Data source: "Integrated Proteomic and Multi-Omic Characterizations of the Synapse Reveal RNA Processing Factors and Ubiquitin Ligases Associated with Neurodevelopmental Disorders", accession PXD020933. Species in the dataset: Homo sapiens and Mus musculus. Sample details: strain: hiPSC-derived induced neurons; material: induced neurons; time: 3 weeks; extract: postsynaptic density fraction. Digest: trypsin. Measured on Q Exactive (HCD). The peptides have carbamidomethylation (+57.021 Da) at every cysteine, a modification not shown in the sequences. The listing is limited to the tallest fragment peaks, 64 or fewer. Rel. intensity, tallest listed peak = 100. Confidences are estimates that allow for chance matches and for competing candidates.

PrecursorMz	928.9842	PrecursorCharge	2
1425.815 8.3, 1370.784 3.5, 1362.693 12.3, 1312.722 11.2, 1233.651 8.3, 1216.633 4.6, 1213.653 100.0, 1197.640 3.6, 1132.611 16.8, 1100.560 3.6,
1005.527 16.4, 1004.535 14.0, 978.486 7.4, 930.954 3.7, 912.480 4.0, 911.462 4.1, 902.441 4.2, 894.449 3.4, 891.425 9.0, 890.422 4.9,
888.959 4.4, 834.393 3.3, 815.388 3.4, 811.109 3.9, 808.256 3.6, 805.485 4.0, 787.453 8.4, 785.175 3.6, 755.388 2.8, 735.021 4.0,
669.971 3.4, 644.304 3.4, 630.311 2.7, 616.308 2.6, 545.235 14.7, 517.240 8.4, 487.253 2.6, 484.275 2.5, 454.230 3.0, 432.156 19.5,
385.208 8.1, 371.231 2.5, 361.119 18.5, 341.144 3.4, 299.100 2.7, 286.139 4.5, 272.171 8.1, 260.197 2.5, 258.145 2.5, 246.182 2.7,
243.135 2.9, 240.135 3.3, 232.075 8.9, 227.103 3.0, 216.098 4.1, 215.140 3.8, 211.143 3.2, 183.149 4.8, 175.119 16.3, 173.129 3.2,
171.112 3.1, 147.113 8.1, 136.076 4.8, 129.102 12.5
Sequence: CAEALVPLLSNVNVSDR
Assignment confidence: fairly high
Precursor error: +4.1 ppm; Bonds covered: 7 of 16; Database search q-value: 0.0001; Order taken from the database: C1-A2, P7-L9, S10-D16
Annotation: 175.119 -> y1, 183.149 -> PL-CO internal, 211.143 -> PL internal, 232.075 -> b2, 361.119 -> b3, 385.208 -> AEAL internal, 432.156 -> b4, 517.240 -> a5, 545.235 -> b5, 616.308 -> a6, 644.304 -> b6, 890.422 -> y8, 1213.653 -> y11, 1312.722 -> y12, 1425.815 -> y13